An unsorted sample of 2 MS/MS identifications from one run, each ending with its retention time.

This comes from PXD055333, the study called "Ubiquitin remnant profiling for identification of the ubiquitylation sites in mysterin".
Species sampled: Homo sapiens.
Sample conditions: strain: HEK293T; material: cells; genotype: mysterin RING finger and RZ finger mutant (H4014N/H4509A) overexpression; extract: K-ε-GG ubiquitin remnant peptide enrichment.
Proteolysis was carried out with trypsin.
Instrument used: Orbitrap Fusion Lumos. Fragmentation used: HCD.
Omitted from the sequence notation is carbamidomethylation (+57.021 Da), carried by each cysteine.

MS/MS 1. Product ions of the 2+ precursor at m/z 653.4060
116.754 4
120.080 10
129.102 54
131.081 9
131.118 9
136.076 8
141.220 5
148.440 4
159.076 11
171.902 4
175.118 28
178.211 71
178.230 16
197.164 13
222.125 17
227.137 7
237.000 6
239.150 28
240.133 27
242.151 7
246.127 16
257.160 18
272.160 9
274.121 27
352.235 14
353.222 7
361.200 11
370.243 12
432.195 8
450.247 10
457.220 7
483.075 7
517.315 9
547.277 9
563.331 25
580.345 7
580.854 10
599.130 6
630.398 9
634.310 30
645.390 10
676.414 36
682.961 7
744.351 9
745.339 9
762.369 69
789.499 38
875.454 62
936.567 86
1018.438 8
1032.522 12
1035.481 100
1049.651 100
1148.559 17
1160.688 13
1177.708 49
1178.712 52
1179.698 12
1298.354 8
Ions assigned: [(1049.65, "y8"), (936.57, "y7"), (1178.71, "y9 isotope"), (1177.71, "y9"), (789.50, "y6"), (676.41, "y5"), (239.15, "b2-H2O"), (175.12, "y1"), (240.13, "b2-NH3"), (563.33, "y4"), (257.16, "b2"), (352.24, "b3-H2O"), (1160.69, "y9-NH3"), (370.24, "b3"), (450.25, "y3"), (120.08, "imm(F)"), (630.40, "b5"), (517.32, "b4"), (353.22, "b3-NH3"), (242.15, "QI internal")]
Suggested sequence: KQIFILLFQR [99%]
Probably co-isolated: SAICIQSWWR (2+), giving b2 159.08, b3 272.16, y2 361.20, b4 432.20, y3 547.28, y4 634.31, y5 762.37, y6 875.45, y7 1035.48
tR = 79.3 min

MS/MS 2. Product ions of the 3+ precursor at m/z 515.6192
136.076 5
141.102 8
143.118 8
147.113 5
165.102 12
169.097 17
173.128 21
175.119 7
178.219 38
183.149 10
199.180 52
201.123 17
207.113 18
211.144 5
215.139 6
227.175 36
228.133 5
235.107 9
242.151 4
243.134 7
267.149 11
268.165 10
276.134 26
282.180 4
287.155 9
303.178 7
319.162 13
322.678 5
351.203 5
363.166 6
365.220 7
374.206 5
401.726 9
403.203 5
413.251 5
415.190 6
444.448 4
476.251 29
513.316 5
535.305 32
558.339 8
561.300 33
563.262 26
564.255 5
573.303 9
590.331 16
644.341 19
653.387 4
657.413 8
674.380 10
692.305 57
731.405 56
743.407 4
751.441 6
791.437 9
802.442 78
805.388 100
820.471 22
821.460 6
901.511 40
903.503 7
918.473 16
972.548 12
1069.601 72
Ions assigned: [(802.44, "y7"), (1069.60, "y10"), (731.41, "y6"), (901.51, "y8"), (561.30, "y4"), (535.31, "y10(2+)"), (476.25, "b4"), (276.13, "FQ internal"), (173.13, "a2"), (644.34, "b6"), (207.11, "SF-CO internal"), (201.12, "b2"), (169.10, "PA internal"), (590.33, "y11-H2O(2+)"), (319.16, "y3"), (972.55, "y9"), (268.17, "PAV internal"), (674.38, "y5"), (235.11, "SF internal"), (401.73, "y7(2+)"), (573.30, "b5"), (141.10, "PA-CO internal"), (363.17, "SFQ internal"), (228.13, "VAG internal"), (413.25, "GIK(+114.04) internal"), (147.11, "y1"), (743.41, "b7"), (242.15, "AVA internal")]
Suggested sequence: ISFQPAVAGIK(+114.04)GDK [99%]
tR = 59.7 min